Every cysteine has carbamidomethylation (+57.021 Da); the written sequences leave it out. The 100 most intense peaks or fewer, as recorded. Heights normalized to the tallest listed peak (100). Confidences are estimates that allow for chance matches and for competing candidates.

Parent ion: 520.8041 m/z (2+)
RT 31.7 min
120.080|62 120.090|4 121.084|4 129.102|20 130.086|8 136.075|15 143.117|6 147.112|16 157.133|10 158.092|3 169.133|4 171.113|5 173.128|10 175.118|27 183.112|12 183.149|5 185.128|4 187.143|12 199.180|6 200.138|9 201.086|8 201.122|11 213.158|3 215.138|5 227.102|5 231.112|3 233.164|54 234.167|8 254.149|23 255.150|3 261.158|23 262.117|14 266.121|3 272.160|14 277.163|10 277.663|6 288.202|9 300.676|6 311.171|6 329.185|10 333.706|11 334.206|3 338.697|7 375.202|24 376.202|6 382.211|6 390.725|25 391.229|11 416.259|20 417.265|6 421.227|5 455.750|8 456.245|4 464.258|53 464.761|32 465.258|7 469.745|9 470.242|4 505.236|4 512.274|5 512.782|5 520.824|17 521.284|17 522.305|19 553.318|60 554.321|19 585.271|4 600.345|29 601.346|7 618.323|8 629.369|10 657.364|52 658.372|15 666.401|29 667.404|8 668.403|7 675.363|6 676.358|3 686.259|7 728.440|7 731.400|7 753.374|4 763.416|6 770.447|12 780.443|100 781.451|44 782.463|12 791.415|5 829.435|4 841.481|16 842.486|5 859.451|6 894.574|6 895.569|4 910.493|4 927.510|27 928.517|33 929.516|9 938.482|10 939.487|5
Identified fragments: 175.12 y1 +R; 288.20 y2 +I; 416.26 y3 +Q; 553.32 y4 +H; 277.16 y4^2; 666.40 y5 +L; 333.71 y5^2; 780.44 y6 +N; 390.73 y6^2; 927.51 y7 +F; 464.26 y7^2; 261.16 b2 +IF; 375.20 b3 +N; 158.09 y1-NH3; 763.42 y6-NH3; 382.21 y6-NH3^2; 455.75 y7-NH3^2; 233.16 a2; 262.12 internal FN; 266.12 internal HQ; 120.08 imm. F; 121.08 imm. F+i; 234.17 a2+i; 277.66 y4^2+i; 334.21 y5^2+i; 376.20 b3+i; 391.23 y6^2+i; 417.27 y3+i; 464.76 y7^2+i; 465.26 y7^2+2i; 554.32 y4+i; 667.40 y5+i; 668.40 y5+2i; 781.45 y6+i
Hits:
#1 IFNLHQIR | confident
Modified residues: none
Molecular formula: C48H77N15O11
Precursor mass error: +0.9 ppm
Explained intensity: 54%
Bonds covered: 7 of 7
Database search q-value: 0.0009
Protein match: SWI/SNF chromatin remodeling complex core catalytic subunit swsn-4 (swsn-4, G5EF53)
Protein positions: 153-160
Organism: Caenorhabditis elegans
Measured neutral mass: 1039.594 Da
Order not fixed by the main ion series: none

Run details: The sample is from Caenorhabditis elegans. Sample conditions: material: embryos; treatment: heat stress (26 °C); extract: GFP-Trap immunoprecipitation. Digestion: trypsin. Spectra were recorded on Orbitrap Exploris 480 using HCD fragmentation.